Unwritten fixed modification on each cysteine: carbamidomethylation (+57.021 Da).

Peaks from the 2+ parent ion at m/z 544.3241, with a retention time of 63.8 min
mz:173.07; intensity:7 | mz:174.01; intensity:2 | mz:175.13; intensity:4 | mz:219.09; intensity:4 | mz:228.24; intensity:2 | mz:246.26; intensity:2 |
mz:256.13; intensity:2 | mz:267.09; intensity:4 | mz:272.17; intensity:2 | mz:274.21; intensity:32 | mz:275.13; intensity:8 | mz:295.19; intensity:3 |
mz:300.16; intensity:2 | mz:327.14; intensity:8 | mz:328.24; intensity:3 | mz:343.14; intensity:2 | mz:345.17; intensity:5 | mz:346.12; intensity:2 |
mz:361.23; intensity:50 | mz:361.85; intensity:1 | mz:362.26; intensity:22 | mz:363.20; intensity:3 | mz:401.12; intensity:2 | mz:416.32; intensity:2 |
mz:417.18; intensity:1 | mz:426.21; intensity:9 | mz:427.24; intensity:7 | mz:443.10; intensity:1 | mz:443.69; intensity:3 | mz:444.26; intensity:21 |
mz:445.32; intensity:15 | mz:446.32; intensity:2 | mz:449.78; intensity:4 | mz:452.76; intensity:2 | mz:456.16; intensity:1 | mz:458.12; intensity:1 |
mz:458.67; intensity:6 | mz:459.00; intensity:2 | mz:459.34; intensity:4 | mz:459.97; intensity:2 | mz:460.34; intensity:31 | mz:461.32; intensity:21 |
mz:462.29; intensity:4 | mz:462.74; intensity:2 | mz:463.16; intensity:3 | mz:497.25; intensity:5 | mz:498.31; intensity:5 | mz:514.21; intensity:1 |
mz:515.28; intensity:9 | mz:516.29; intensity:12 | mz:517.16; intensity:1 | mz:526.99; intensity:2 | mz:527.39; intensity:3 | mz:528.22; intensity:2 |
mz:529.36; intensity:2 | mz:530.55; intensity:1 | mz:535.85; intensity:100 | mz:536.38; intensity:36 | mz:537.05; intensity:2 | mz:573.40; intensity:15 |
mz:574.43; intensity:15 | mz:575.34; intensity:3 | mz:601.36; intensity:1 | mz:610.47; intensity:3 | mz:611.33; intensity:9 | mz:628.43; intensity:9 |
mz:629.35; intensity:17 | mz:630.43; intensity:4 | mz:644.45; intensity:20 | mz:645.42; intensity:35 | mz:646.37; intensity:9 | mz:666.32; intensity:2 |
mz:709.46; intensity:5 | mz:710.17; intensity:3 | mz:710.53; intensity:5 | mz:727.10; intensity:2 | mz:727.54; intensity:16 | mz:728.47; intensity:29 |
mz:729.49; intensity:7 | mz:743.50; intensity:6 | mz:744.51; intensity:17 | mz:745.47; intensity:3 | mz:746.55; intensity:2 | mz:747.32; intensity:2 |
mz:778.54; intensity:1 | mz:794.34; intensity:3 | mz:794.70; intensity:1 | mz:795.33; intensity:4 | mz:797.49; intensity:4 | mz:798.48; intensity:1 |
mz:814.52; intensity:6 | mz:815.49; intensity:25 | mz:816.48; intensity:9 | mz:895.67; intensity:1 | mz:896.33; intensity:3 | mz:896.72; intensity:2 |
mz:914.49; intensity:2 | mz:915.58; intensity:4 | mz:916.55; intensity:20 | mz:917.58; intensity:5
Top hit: TATAVALVSVR
Confidence: 0.99
Modified residues: none
Molecular formula: C47H86N14O15
Observed mass: 1086.634 Da
Fragment ions: y1 at 175.13, y3 at 361.23, y4 at 460.34, y5 at 573.40, y6 at 644.45, y7 at 743.50, y9 at 915.58, b2 at 173.07, b4 at 345.17, b5 at 444.26, b6 at 515.28, b7 at 628.43, b8 at 727.54, b4-H2O at 327.14, b5-H2O at 426.21, b6-H2O at 497.25, b7-H2O at 610.47, b8-H2O at 709.46, a3 at 246.26, a5 at 416.32, y2 or b3 at 274.21

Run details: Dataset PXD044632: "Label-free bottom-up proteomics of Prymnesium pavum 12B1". Sample organism: Prymnesium parvum. Lyophilized cells lysed in urea/SDS buffer, sonicated, reduced (DTT), alkylated (IAA), trypsin digested; nanoLC C18 (150 mm) 183-min gradient, Orbitrap Fusion positive mode, data-dependent HCD with ion-trap MS2. Conditions of this sample: strain: 12B1; material: lyophilized cell pellet; extract: tryptic peptides (urea/SDS lysate). The proteins were cleaved with trypsin. Spectra were recorded on Orbitrap Fusion using CID fragmentation. Low-resolution MS/MS; allow 0.5 m/z on fragment masses.